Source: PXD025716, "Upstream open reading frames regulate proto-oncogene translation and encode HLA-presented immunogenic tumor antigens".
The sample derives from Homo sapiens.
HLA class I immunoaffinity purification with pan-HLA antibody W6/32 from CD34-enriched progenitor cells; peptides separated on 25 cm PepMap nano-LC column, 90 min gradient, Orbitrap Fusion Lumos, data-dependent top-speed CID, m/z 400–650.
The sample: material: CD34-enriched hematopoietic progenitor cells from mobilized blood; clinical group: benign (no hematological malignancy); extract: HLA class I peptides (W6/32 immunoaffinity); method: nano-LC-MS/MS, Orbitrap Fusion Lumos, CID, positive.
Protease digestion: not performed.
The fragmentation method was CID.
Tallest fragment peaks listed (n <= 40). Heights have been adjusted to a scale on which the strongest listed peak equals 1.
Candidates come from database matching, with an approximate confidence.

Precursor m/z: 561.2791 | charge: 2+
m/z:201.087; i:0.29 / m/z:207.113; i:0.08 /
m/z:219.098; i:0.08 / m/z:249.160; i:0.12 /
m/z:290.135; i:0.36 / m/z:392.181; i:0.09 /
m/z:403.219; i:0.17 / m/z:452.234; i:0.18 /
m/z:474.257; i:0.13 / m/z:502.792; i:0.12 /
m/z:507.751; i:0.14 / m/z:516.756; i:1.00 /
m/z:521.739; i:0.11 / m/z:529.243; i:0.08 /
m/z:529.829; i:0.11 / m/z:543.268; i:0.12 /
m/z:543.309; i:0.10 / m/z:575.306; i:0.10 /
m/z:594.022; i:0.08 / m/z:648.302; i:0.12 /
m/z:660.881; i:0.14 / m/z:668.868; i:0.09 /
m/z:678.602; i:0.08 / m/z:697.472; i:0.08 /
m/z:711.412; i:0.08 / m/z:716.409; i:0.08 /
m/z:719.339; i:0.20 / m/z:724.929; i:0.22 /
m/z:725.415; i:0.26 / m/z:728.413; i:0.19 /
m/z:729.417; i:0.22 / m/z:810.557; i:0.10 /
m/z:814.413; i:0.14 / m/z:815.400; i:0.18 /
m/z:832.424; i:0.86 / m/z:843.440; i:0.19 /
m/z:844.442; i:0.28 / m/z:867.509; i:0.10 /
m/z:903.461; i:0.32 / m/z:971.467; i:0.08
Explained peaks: y2-H2O = 201.087, y2 = 219.098, y3 = 290.135, y4 = 403.219, y5 = 474.257, b5-H2O = 529.243, y6 = 575.306, b6 = 648.302, b7 = 719.339, b8-H2O = 814.413, b8-NH3 = 815.400, b8 = 832.424, b9 = 903.461
Leading candidate: MLSNTTAIAEA [tentative, 60%] / AKEAM(ox)TAIAEA [speculative, 35%]
Another sequence also explains some of the peaks.
Observed mass: 1120.544 Da